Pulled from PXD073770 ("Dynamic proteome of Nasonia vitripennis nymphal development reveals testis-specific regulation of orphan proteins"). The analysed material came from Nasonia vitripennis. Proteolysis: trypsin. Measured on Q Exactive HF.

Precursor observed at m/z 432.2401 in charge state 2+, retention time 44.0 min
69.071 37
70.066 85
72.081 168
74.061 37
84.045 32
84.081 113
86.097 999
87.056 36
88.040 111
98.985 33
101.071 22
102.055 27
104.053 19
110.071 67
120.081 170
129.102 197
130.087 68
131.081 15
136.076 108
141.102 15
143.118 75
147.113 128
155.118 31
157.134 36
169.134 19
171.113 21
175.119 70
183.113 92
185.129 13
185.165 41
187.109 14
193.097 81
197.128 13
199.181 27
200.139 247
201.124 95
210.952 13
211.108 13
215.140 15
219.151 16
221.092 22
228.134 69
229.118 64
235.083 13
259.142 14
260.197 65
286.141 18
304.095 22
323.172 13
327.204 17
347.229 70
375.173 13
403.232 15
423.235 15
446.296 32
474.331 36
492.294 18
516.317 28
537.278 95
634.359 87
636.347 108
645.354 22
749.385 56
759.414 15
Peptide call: IDGMVSLK with an M+1 precursor
Confidence in the match: probable
Intensity explained: 54% | Cleavages seen: 7 of 7 | Measured neutral mass: 862.466 Da (M+1 peak) | Residues the ladder does not order: none
Peak annotations: 86.097: imm(L/I), 129.102: y(1)-H2O, 72.081: imm(V), 147.113: y(1), 84.081: imm(K-NH3), 88.040: imm(D), 201.124: a(2), 634.359: y(6), 347.229: y(3), 130.087: y(1)-NH3, 260.197: y(2), 229.118: b(2), 749.385: y(7), 446.296: y(4), 304.095: DGM internal, 104.053: imm(M), 286.141: b(3), 215.140: y(4)-NH3(2+), 187.109: VS internal, 211.108: b(2)-H2O, 375.173: GMVS internal
Likely co-fragmented peptide: NLVNFTR, charge 2, m/z 432.24; its peaks: 175.119: y(1), 228.134: b(2), 327.204: b(3), 423.235: y(3), 537.278: y(4), 636.347: y(5)